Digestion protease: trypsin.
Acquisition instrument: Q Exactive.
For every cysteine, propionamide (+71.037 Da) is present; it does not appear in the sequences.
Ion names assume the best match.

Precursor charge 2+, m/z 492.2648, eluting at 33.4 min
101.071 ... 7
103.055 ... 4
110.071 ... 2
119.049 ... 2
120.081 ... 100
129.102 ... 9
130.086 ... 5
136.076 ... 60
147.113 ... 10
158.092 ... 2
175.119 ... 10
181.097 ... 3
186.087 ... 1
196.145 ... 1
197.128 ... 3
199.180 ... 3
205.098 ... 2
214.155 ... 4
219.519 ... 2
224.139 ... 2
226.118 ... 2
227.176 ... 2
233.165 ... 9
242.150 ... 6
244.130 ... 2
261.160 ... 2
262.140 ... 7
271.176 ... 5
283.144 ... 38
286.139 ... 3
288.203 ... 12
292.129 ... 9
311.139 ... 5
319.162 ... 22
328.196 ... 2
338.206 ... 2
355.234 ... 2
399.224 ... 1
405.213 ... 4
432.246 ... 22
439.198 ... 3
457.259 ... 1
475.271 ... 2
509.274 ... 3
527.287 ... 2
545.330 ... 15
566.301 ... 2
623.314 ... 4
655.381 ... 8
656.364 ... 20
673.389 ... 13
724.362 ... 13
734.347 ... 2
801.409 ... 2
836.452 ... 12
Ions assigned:
- y_1, 147.113
- y_2, 262.140
- y_3, 319.162
- y_4, 432.246
- y_5, 545.330
- y_6, 673.389
- y_7, 836.452
- b_2, 311.139
- b_3, 439.198
- y_1-18, 129.102
- y_1-17, 130.086
- y_2-18, 244.130
- y_6-18, 655.381
- y_6-17, 656.364
- y_6-18^2+, 328.196
- a_2, 283.144
- internal LL-28, 199.180
- internal QL-28, 214.155
- internal LL, 227.176
- internal QL, 242.150
- internal LGD, 286.139
- internal YQ, 292.129
- internal QLL, 355.234
- internal LLGD, 399.224
- internal YQL, 405.213
- imm. Q, 101.071
- imm. F, 120.081
- imm. Y, 136.076
Ranking:
  FYQLLGDK (confident)
Monoisotopic mass: 982.5124 Da | Error: +2.7 ppm | Share of listed intensity explained: 80% | Bond coverage: 7 of 7 | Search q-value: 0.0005 | Measured neutral mass: 982.515 Da | Order taken from the database: none